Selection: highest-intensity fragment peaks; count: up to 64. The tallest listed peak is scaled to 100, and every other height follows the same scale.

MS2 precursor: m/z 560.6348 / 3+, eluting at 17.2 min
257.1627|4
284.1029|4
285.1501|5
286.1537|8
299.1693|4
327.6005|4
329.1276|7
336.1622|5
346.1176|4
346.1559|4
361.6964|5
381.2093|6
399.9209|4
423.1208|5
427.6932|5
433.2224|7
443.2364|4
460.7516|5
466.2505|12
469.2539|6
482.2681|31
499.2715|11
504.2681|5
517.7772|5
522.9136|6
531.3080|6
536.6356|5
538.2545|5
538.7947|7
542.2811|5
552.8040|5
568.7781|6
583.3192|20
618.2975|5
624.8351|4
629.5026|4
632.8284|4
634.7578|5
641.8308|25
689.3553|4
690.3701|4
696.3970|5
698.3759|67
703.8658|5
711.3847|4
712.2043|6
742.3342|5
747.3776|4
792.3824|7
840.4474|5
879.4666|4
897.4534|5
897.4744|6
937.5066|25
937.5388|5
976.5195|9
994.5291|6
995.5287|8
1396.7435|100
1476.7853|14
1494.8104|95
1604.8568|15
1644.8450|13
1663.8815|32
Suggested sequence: GQVLC(+57.02)K(+57.02)PGSITPHTK, 0.75; alternatively something else, 0.25
Peak assignments:
257.1627	a3+
285.1501	b3+
346.1559	internal C(+57.02)K(+57.02)
381.2093	b4-NH3+
460.7516	y9-NH3++
469.2539	y9++
482.2681	y4+
552.8040	y10-H2O++
583.3192	y5+
632.8284	y11-H2O++
641.8308	y11++
689.3553	y12-H2O++
696.3970	y6+
698.3759	y12++
840.4474	b7+
879.4666	b8-H2O+
897.4534	b8+
937.5066	y9+
1476.7853	y13-H2O+
1494.8104	y13+
1604.8568	y14-H2O+

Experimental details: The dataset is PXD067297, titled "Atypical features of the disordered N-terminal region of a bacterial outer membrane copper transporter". The sample was obtained from Caulobacter vibrioides NA1000. Conditions of this sample: strain: NA1000; medium: PYE. Enzyme: trypsin. Measurements were performed with timsTOF Pro as the instrument.